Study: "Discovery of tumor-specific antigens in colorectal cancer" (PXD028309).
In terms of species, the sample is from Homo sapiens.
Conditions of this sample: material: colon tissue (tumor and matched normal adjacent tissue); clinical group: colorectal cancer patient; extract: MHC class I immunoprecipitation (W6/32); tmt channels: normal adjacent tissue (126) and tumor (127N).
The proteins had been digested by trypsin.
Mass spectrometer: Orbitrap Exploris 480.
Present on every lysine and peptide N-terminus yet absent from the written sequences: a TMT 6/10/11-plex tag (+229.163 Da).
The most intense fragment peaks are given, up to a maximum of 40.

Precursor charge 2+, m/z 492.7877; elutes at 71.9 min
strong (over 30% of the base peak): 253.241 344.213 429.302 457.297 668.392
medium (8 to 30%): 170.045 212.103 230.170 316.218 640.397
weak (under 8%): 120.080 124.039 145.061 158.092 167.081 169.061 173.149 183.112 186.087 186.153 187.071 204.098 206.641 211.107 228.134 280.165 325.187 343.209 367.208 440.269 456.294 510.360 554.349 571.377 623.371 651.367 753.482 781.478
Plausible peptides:
#1 NIPNLGQ	65%
Precursor neutral mass: 983.561 Da
Assignments: 186.087 = y2-H2O, 187.071 = y2-NH3, 204.098 = y2, 212.103 = int(PN), 228.134 = int(NL), 230.170 = cleaved tag, 316.218 = a1, 325.187 = int(IPN), 344.213 = b1, 429.302 = a2, 440.269 = b2-NH3, 457.297 = b2, 554.349 = b3, 640.397 = a4, 651.367 = b4-NH3, 668.392 = b4, 753.482 = a5, 781.478 = b5